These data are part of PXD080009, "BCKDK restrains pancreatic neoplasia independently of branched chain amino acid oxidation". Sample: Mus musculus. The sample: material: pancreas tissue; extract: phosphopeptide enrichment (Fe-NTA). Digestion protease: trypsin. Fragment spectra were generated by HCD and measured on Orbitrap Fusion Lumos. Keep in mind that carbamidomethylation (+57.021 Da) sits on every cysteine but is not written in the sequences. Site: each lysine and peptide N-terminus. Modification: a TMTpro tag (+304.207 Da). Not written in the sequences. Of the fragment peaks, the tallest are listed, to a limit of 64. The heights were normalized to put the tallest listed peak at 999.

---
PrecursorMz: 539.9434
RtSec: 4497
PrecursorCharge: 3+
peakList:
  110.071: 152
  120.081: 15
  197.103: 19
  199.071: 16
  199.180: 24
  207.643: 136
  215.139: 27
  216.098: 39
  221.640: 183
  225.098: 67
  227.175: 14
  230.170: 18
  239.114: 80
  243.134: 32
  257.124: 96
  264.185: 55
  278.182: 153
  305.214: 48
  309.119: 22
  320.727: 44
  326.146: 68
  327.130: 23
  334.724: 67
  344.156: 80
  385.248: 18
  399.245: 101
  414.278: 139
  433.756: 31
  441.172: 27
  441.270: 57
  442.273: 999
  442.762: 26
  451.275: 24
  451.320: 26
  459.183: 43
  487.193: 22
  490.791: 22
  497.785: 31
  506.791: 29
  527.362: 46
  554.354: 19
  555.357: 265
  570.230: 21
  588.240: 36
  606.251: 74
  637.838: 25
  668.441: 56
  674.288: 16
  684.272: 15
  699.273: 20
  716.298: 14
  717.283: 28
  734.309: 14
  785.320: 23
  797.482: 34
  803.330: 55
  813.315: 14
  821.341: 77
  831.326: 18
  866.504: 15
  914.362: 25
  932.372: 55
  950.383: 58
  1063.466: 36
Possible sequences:
- HILESQFDSHT (confidence 99%)
PTMs: only the fixed ones | Molecular formula: C65[13C]7H109N17[15N]2O23 | Calculated mass: 1616.8119 Da | Precursor mass error: -2.2 ppm | Intensity explained: 85% | Backbone bonds with an ion: 9 of 10 | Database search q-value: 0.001 | Observed mass: 1616.808 Da
Fragment annotation: y2 = 257.12, y3 = 344.16, y4 = 459.18, y5 = 606.25, y6 = 734.31, y7 = 821.34, y8 = 950.38, y9 = 1063.47, b1 = 442.27, b1^2 = 221.64, b2 = 555.36, b2^2 = 278.18, b3 = 668.44, b3^2 = 334.72, b4 = 797.48, b4^2 = 399.25, b5^2 = 442.76, b6^2 = 506.79, b8^2 = 637.84, y2-H2O = 239.11, y3-H2O = 326.15, y4-H2O = 441.17, y5-H2O = 588.24, y6-H2O = 716.30, y6-NH3 = 717.28, y7-H2O = 803.33, y8-H2O = 932.37, b5-H2O = 866.50, b5-H2O^2 = 433.76, b6-H2O^2 = 497.79, a1 = 414.28, a2 = 527.36, internal SH-CO = 197.10, internal IL-CO = 199.18, internal LE-CO = 215.14, internal SQ = 216.10, internal SH = 225.10, internal IL = 227.18, internal LE = 243.13, internal FDSH = 487.19, imm(H) = 110.07, imm(F) = 120.08, tag ion = 305.21